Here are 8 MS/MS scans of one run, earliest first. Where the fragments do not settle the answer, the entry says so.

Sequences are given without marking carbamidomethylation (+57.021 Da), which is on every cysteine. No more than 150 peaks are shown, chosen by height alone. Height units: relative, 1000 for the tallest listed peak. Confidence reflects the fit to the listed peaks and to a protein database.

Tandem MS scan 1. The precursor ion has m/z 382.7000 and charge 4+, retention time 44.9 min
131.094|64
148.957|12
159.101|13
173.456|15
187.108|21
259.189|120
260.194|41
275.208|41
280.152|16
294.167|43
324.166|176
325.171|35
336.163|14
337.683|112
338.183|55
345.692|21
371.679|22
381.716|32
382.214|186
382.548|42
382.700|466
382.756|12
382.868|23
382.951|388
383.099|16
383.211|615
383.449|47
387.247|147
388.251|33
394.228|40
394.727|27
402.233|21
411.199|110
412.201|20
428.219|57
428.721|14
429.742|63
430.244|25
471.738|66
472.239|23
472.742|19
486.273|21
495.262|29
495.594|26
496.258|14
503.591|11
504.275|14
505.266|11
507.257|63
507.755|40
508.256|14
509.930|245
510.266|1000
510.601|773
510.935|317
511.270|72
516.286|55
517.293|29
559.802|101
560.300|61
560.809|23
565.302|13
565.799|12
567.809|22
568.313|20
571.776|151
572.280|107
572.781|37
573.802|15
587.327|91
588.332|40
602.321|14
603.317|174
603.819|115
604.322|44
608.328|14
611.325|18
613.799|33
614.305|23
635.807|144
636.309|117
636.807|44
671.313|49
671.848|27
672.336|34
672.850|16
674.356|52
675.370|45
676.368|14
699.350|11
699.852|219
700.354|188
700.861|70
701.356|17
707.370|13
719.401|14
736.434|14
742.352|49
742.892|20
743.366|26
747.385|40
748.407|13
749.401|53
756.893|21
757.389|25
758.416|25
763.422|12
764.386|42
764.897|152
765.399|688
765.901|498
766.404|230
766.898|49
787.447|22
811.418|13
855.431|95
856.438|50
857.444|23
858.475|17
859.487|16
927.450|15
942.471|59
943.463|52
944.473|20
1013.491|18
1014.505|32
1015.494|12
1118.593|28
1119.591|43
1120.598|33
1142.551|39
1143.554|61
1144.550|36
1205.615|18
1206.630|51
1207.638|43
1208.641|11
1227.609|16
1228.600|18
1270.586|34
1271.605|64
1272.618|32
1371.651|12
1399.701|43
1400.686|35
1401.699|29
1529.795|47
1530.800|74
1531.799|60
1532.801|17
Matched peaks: 275.21 [y2+ +KK] | 131.09 [z1+ +K] | 259.19 [z2+ +K] | 387.25 [z3+ +Q] | 1142.55 [c9+] | 571.78 [c9++] | 635.81 [c10++ +Q] | 699.85 [c11++ +K] | 260.19 [z2+H+] | 382.70 [prec++++] | 509.93 [prec+++] | 382.95 [prec++++ M+1] | 388.25 [z3+ M+1] | 572.28 [c9++ M+1] | 572.78 [c9++ M+2] | 636.31 [c10++ M+1] | 636.81 [c10++ M+2] | 700.35 [c11++ M+1] | 700.86 [c11++ M+2]
Proposed sequence: (-17.03)-QIKAEWEEQQKK (low)

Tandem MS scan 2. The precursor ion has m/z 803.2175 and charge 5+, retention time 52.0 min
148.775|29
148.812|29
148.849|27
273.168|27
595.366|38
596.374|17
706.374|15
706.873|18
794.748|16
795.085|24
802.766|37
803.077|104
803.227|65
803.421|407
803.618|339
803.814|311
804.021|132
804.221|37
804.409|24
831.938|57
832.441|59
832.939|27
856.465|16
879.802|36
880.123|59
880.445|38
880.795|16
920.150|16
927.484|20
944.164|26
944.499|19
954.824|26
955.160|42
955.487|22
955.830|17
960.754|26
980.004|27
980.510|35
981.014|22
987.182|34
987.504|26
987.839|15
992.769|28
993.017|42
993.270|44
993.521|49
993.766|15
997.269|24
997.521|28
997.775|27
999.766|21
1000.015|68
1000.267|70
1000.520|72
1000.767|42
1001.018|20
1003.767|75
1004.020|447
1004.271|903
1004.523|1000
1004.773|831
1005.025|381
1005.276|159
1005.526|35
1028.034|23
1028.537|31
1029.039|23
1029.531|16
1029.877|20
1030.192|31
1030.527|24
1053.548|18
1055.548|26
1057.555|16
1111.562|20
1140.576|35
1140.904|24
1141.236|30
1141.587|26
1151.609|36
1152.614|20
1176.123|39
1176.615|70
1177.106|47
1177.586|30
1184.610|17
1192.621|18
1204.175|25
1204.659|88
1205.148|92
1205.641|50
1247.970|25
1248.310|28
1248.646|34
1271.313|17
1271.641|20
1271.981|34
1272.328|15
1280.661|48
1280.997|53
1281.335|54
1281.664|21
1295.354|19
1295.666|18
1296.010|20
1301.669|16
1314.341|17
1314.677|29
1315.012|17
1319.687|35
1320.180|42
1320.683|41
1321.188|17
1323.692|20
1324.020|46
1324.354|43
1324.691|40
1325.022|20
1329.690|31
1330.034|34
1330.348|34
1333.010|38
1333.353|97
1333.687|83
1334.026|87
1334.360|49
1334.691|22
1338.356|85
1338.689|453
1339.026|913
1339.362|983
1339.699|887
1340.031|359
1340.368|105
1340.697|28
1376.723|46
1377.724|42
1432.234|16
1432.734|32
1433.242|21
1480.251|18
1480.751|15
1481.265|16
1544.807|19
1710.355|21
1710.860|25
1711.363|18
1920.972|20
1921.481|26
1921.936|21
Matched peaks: no assignments
Proposed sequence: not identified

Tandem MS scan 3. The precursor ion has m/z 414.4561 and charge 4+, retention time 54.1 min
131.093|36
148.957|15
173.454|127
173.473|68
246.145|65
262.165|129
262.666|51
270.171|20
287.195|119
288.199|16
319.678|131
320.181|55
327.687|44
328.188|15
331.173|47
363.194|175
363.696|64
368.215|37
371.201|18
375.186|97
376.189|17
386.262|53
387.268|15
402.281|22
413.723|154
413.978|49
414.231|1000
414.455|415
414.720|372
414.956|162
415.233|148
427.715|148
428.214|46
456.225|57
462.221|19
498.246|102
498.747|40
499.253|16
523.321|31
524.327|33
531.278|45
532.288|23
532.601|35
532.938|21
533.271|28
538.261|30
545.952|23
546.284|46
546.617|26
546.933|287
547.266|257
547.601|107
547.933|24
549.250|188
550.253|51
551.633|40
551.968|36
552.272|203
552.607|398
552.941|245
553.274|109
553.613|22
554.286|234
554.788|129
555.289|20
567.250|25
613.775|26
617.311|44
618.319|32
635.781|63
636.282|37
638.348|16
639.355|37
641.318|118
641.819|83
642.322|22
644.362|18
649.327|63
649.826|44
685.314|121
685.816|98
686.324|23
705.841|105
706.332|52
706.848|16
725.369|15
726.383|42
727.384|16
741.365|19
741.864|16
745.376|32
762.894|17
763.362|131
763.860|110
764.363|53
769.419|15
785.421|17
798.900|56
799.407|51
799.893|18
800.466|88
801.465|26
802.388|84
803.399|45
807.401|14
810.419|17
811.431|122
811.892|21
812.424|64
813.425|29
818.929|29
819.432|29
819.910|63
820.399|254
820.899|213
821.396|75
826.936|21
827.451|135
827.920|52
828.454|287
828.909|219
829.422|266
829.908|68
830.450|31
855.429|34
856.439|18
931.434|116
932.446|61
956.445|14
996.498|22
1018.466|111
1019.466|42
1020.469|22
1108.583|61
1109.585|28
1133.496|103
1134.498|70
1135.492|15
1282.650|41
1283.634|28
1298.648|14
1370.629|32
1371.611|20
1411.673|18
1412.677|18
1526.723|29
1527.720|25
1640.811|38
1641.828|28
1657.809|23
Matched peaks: 131.09 [z1+ +K] | 641.32 [z10++] | 705.84 [z11++ +E] | 246.15 [c2+ +LD] | 375.19 [c3+ +E] | 427.72 [c6++ +WHR] | 331.17 [c7+++ +H] | 1411.67 [c11+] | 706.33 [c11++] | 763.36 [c12++ +N] | 803.40 [z7+H+] | 414.46 [prec++++] | 552.27 [prec+++] | 376.19 [c3+ M+1] | 428.21 [c6++ M+1] | 552.61 [prec+++ M+1] | 552.94 [prec+++ M+2] | 553.27 [prec+++ M+3] | 641.82 [z10++ M+1] | 642.32 [z10++ M+2] | 763.86 [c12++ M+1] | 764.36 [c12++ M+2] | 1412.68 [c11+ M+1]
Proposed sequence: LDEWHRHTAFTNK (very low)

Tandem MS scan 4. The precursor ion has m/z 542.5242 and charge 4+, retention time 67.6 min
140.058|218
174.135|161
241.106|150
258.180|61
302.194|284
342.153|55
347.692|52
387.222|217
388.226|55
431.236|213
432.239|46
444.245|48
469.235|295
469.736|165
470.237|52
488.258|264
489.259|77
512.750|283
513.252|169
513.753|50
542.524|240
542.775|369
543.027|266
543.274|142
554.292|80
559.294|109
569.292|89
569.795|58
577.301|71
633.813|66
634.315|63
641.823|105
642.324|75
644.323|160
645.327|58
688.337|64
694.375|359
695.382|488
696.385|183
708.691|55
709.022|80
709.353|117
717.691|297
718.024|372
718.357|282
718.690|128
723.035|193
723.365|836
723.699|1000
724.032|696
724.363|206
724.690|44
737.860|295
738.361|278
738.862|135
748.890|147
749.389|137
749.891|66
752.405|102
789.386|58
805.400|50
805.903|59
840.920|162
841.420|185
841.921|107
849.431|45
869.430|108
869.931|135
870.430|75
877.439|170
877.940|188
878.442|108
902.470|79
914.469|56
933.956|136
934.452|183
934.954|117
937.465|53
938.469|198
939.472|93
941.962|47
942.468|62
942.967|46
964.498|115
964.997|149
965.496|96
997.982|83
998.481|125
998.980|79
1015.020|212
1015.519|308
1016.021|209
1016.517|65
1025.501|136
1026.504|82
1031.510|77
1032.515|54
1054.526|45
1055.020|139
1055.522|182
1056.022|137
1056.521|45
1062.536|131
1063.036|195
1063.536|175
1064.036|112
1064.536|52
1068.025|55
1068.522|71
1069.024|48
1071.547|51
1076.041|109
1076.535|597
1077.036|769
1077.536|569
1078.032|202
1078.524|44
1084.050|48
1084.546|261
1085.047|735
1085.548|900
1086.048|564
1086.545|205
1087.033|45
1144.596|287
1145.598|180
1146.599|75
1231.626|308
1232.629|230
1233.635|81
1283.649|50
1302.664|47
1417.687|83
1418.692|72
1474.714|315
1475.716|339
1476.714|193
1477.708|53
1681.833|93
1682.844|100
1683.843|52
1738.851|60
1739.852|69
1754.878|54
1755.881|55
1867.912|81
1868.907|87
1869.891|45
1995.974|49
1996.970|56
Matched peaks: no assignments
Proposed sequence: no peptide assigned

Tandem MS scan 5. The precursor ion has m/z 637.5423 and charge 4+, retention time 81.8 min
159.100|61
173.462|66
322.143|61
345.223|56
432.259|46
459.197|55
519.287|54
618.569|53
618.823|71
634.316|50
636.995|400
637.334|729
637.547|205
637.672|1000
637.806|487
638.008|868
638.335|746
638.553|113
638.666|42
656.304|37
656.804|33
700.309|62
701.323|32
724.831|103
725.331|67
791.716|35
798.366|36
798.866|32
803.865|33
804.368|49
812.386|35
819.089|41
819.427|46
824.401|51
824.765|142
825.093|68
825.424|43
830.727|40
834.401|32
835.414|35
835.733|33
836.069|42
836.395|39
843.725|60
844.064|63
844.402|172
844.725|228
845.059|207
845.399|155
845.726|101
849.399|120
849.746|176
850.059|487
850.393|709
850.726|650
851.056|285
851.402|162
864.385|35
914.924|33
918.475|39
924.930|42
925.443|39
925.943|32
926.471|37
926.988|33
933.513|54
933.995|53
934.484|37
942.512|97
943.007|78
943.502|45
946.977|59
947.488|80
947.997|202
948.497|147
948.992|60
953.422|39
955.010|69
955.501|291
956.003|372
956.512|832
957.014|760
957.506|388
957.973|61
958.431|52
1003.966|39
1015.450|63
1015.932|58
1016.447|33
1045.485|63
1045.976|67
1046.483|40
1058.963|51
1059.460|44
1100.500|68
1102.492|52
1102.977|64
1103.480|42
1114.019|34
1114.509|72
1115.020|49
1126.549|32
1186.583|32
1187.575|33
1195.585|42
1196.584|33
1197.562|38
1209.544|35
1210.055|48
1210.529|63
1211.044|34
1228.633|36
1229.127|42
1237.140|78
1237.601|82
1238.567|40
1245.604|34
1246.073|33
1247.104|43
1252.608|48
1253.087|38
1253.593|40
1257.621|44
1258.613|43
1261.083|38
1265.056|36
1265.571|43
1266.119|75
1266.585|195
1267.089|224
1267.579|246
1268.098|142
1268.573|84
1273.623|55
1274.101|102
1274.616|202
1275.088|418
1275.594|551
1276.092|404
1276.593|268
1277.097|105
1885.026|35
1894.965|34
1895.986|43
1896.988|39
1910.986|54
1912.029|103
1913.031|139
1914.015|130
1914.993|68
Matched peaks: 345.22 [z3+ +TIK] | 432.26 [z4+ +S] | 519.29 [z5+ +S] | 634.32 [z6+ +D] | 1102.49 [z19++] | 637.55 [prec++++]
Proposed sequence: EVVFNCYCGDVIGWTPDSSTIK (low)

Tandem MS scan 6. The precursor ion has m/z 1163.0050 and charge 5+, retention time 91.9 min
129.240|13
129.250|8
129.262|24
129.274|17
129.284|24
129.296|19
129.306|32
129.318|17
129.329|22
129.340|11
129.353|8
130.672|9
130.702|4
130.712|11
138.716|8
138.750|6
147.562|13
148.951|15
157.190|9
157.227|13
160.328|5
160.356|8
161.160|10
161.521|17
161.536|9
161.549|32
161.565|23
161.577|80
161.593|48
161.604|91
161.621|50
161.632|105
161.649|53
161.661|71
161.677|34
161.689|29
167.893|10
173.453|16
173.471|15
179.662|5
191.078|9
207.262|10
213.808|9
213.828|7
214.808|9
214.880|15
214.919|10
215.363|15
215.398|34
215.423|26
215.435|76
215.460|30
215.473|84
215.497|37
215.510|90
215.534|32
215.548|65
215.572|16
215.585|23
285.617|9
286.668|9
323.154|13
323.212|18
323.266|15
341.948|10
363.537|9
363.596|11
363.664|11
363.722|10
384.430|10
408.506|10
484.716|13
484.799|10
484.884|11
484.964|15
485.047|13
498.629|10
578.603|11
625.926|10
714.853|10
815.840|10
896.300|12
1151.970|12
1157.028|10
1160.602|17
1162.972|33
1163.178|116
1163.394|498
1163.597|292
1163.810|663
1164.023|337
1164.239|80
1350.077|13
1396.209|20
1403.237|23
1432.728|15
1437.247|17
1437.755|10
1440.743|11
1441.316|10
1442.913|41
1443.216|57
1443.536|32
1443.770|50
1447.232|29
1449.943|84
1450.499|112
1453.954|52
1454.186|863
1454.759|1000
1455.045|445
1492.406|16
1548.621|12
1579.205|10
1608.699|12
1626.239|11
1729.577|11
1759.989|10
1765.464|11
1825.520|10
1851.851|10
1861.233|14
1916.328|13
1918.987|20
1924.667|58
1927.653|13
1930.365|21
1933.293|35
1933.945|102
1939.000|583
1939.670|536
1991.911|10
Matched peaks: no assignments
Proposed sequence: unknown

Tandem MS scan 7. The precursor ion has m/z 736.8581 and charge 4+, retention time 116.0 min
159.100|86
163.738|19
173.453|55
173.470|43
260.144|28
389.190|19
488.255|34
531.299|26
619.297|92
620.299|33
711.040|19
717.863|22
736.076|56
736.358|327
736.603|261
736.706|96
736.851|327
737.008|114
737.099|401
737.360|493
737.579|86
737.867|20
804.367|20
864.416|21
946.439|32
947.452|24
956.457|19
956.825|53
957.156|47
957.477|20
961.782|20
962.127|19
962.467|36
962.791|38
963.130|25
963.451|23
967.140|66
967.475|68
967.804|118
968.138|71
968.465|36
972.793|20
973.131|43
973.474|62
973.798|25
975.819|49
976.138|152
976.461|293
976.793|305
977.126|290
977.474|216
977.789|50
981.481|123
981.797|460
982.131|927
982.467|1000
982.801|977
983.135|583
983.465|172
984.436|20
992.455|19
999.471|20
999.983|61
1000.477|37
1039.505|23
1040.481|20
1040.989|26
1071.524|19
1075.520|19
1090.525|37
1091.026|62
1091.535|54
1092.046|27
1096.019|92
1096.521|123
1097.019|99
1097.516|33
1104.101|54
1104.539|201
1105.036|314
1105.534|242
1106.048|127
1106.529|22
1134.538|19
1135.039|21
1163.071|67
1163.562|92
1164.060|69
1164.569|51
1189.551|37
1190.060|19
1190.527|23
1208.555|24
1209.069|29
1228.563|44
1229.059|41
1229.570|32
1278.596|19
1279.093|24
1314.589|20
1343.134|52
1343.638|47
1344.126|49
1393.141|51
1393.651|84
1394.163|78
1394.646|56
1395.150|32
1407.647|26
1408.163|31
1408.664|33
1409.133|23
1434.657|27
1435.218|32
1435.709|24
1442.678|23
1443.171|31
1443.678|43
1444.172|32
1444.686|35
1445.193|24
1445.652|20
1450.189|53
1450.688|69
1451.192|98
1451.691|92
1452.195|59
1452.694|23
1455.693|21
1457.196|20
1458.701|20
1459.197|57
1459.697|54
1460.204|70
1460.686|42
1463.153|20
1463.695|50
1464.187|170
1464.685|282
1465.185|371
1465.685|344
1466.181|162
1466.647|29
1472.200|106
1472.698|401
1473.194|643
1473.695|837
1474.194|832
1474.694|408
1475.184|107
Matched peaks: no assignments
Proposed sequence: none found

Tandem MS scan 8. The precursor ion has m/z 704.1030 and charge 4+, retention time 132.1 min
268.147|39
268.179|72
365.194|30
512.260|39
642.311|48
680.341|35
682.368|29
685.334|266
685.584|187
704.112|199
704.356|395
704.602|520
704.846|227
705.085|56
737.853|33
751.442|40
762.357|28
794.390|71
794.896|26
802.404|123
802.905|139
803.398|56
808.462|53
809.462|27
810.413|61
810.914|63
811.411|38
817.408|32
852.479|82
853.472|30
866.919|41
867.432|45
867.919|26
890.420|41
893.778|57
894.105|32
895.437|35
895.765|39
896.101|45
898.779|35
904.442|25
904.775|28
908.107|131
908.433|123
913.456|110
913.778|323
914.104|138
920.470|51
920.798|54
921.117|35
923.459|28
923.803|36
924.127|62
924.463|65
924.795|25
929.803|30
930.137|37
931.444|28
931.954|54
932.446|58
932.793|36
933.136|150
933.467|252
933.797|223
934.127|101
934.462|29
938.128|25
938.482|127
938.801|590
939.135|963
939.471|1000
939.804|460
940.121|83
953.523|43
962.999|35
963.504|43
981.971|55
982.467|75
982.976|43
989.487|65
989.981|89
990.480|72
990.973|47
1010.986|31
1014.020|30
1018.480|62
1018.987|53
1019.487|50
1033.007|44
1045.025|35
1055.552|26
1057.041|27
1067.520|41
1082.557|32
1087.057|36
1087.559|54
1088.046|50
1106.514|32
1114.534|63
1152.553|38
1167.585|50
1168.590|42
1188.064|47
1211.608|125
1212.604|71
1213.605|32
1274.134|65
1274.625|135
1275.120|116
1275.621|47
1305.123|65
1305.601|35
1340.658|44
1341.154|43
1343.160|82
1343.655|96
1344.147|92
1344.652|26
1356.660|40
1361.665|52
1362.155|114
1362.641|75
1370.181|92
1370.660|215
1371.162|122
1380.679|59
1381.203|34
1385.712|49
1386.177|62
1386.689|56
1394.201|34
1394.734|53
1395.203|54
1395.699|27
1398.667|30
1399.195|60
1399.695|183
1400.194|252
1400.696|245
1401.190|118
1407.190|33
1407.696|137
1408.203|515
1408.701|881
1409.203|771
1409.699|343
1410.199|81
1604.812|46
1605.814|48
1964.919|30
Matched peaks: no assignments
Proposed sequence: not identified

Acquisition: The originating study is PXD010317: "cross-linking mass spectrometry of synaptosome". The analysed material came from Mus musculus. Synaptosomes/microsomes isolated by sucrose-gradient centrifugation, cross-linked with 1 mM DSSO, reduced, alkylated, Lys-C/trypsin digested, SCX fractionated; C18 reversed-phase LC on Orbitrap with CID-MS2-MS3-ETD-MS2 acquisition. Sample conditions: run type: fraction series; strain: C57BL/6; material: hippocampus; extract: synaptosome fraction; treatment: DSSO cross-linking; fraction: SCX fraction 17. Proteolytic enzyme: trypsin. MS instrument: LTQ Orbitrap Elite | fragmentation: ETD.